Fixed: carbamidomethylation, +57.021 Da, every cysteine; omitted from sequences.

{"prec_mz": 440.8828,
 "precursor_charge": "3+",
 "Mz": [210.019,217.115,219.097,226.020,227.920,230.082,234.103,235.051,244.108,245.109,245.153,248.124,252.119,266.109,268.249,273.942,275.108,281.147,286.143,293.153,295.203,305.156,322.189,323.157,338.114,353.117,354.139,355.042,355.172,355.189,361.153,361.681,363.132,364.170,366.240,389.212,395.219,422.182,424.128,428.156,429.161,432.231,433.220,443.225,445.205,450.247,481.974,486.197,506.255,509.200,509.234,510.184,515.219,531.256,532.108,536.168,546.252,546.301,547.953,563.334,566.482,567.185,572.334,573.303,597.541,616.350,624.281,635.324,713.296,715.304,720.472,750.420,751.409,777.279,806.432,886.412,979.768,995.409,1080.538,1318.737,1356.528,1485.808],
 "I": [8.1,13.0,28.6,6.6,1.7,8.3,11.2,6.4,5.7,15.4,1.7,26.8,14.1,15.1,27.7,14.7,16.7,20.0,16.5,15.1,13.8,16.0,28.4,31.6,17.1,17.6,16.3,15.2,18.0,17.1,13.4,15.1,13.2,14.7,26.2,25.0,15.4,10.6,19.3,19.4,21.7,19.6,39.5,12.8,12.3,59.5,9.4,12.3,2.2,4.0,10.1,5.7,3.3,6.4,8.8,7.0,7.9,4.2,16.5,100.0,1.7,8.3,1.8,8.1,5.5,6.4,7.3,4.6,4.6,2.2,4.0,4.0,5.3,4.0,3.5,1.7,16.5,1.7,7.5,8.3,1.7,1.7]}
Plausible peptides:
1) DGIDNGWIQFR, probability 99%
Mods: none
Calculated mass: 1319.6258 Da
Error: +0.5 ppm
Measured neutral mass: 1319.627 Da
Peak identities: {"217.12": "y3-NH3++", "286.14": "b3", "305.16": "y2-NH3", "322.19": "y2", "433.22": "y3-NH3", "450.25": "y3", "515.22": "b5", "546.30": "y4-NH3", "563.33": "y4", "806.43": "y6"}

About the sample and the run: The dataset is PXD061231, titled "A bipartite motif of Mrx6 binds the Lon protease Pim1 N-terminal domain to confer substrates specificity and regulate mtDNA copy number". The sample was obtained from Saccharomyces cerevisiae. Sample details: material: mitochondria. The proteins underwent trypsin digestion. Measured on impact II. Note that fragments of known charge are reported as if singly charged.